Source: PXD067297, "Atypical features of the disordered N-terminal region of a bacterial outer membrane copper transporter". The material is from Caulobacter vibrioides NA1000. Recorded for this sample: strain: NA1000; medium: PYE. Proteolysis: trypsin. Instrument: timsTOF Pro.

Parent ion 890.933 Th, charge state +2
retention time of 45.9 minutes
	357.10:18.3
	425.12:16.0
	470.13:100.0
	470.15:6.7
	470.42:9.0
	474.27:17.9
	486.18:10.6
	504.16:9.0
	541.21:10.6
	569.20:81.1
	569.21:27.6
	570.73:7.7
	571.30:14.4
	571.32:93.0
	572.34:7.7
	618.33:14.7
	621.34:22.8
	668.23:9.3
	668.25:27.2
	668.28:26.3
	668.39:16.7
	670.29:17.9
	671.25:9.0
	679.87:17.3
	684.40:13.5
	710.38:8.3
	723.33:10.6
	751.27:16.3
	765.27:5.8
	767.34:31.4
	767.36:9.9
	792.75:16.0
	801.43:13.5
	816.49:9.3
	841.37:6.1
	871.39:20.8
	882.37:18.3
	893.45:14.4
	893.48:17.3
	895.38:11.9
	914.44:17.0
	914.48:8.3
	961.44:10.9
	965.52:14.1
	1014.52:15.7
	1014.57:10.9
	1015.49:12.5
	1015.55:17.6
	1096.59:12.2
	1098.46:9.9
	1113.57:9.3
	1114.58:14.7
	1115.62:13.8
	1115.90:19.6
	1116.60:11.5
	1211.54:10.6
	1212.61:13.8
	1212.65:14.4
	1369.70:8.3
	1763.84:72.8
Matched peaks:
| m/z | ion |
|---|---|
| 474.27 | y4 |
| 571.32 | y5 |
| 684.40 | y6 |
| 1014.52 | y9 |
| 1212.65 | y11 |
| 470.13 | b5 |
| 569.20 | b6 |
| 767.34 | b8 |
Candidate peptides:
#1 C[Pyro-carbamidomethyl]GPGDVVVTNDIPLADR, less likely